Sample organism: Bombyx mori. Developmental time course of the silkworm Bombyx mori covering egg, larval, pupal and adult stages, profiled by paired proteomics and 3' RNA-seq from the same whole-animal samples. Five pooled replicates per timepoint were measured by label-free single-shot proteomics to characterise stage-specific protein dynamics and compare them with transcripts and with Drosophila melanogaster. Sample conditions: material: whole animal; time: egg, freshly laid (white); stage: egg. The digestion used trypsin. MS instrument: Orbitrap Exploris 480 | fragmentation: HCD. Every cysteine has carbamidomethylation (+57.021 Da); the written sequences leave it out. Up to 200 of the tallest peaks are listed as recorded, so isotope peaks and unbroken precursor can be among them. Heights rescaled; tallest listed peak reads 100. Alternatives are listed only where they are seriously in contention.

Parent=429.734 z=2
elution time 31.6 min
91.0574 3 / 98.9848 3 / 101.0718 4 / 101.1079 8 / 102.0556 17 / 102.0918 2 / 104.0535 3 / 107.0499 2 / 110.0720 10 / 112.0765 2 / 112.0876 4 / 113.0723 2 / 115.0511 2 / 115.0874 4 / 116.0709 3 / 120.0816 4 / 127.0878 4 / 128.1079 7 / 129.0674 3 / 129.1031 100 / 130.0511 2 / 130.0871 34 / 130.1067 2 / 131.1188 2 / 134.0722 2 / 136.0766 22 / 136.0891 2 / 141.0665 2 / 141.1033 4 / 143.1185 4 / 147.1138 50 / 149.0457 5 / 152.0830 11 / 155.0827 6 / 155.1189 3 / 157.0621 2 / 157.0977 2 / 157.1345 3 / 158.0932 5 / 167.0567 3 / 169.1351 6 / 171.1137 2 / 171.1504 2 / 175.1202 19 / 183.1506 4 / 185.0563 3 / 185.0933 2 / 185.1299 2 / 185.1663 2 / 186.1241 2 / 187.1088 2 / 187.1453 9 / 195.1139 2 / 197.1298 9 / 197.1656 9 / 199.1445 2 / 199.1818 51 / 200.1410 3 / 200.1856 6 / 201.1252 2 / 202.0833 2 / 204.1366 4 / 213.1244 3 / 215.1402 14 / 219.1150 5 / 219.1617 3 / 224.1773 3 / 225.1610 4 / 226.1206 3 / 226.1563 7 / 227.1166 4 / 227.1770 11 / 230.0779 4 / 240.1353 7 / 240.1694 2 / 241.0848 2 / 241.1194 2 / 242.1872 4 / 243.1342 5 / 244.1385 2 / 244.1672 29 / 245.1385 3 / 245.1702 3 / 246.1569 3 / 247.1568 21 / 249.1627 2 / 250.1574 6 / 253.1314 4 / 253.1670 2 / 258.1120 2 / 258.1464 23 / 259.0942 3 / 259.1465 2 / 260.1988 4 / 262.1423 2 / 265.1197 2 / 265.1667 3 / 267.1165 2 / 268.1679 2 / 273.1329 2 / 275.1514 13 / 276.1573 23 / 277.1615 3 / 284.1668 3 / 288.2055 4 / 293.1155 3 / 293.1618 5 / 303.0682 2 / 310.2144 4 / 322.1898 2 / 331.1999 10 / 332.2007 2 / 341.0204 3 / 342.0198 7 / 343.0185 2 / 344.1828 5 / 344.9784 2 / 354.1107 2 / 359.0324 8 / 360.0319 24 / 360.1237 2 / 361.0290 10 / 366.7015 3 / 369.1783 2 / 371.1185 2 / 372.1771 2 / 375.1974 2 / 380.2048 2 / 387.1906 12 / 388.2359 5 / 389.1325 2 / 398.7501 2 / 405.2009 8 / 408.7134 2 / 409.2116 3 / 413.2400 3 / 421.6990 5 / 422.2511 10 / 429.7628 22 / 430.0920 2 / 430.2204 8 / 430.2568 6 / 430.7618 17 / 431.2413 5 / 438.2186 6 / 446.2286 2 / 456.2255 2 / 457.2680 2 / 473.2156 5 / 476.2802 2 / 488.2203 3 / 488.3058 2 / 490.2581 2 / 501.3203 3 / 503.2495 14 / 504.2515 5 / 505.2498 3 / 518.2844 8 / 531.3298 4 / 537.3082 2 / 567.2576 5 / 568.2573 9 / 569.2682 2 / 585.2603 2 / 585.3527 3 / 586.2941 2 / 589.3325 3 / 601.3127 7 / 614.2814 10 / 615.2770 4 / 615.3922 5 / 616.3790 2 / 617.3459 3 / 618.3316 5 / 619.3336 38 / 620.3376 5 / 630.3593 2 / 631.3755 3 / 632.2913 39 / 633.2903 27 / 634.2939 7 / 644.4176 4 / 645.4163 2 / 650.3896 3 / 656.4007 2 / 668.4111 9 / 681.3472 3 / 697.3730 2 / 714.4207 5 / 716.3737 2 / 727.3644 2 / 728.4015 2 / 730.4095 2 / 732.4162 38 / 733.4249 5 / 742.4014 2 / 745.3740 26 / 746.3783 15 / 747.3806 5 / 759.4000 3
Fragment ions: imm K 101.1079, imm E 102.0556, y1-H2O 129.1031, y1-NH3 130.0871, y1-H2O M+1 130.1067, y1 147.1138, a2 199.1818, a2 M+1 200.1856, y2-H2O 226.1563, b2 227.1770, y2 244.1672, y2 M+1 245.1702, y3 331.1999, y3 M+1 332.2007, internal-EGDS 389.1325, b4 413.2400, y4 446.2286, y5 503.2495, y5 M+1 504.2515, y6-H2O 614.2814, y6 632.2913, y6 M+1 633.2903, y6 M+2 634.2939, y7-H2O 727.3644, y7 745.3740, y7 M+1 746.3783, y7 M+2 747.3806
Hits: {"ILEGDSPK": 0.99}
Modifications: none | Molecular formula: C37H63N9O14 | Explained intensity: 36% | Cleavages seen: 7 of 7 | Precursor neutral mass: 857.453 Da